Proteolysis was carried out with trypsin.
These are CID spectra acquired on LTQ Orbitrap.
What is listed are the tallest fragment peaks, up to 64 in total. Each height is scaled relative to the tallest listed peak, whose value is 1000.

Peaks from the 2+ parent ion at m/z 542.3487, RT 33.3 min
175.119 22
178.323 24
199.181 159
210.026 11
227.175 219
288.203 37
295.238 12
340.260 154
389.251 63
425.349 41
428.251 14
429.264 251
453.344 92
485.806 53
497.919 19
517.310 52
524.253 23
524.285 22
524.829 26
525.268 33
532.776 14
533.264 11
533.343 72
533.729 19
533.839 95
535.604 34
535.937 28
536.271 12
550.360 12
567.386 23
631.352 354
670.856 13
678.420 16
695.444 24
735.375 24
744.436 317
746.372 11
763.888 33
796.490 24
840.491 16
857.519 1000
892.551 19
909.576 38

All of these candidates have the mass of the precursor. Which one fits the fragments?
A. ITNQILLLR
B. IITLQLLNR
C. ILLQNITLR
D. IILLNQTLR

Choose D, IILLNQTLR.

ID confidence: 99%
Peak annotations: 175.119 y_1, 199.181 a_2, 227.175 b_2, 288.203 y_2, 340.260 b_3, 389.251 y_3, 425.349 a_4, 429.264 y_7 2+, 453.344 b_4, 485.806 y_8 2+, 517.310 y_4, 533.343 parent-H2O 2+, 533.839 parent-NH3 2+, 550.360 b_5-NH3, 567.386 b_5, 631.352 y_5, 678.420 b_6-NH3, 695.444 b_6, 744.436 y_6, 796.490 b_7, 840.491 y_7-NH3, 857.519 y_7, 892.551 b_8-NH3, 909.576 b_8